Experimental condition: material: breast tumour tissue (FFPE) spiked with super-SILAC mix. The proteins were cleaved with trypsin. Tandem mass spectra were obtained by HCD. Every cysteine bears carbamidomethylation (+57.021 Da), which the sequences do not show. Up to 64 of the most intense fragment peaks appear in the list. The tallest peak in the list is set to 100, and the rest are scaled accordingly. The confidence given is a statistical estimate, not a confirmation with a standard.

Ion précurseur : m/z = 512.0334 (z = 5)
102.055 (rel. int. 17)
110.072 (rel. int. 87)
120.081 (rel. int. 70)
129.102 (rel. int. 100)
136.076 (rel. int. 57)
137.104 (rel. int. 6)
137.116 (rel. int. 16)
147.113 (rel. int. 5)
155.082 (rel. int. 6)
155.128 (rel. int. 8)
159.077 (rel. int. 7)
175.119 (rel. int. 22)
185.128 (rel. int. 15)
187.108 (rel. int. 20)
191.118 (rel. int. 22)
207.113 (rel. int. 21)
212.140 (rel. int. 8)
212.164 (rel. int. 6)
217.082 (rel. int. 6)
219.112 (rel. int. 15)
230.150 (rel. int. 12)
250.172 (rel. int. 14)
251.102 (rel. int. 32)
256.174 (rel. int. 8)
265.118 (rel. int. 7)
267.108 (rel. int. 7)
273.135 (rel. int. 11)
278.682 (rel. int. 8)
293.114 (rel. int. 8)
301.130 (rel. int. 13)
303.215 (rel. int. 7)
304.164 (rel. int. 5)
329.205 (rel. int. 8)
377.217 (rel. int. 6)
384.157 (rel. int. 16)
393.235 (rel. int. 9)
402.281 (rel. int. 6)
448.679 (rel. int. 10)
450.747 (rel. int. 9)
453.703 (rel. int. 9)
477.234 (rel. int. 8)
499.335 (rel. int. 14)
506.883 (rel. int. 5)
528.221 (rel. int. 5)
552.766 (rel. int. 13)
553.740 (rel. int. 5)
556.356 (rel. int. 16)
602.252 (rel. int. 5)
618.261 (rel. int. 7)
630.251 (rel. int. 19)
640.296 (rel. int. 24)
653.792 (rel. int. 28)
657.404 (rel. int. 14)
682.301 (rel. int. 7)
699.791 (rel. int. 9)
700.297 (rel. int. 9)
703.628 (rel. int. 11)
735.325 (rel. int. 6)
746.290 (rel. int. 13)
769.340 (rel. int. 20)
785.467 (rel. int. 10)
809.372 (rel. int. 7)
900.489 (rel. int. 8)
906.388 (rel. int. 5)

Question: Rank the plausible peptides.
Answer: TKFASDDEHDEHDEN(+0.98)GATGPVKR (prob. 99%)

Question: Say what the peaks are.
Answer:
* 175.119 = y1 +R
* 303.215 = y2 +K
* 402.281 = y3 +V
* 499.335 = y4 +P
* 250.172 = y4 2+
* 556.356 = y5 +G
* 278.682 = y5 2+
* 657.404 = y6 +T
* 329.205 = y6 2+
* 785.467 = y8 +GA
* 393.235 = y8 2+
* 900.489 = y9 +N(+0.98)
* 450.747 = y9 2+
* 703.628 = y19 3+
* 230.150 = b2 +TK
* 377.217 = b3 +F
* 212.140 = b2-H2O
* 102.055 = imm(E)
* 110.072 = imm(H)
* 120.081 = imm(F)

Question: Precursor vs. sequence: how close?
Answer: The calculated m/z is 512.0305, so the error is +5.7 ppm.

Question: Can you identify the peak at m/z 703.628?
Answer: The ion observed at m/z 703.628 is y19 3+. It represents the last 19 residues (SDDEHDEHDENGATGPVKR), charge 3+.

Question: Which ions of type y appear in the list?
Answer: y1, y2, y3, y4, y5, y6, y8, y9 and y19.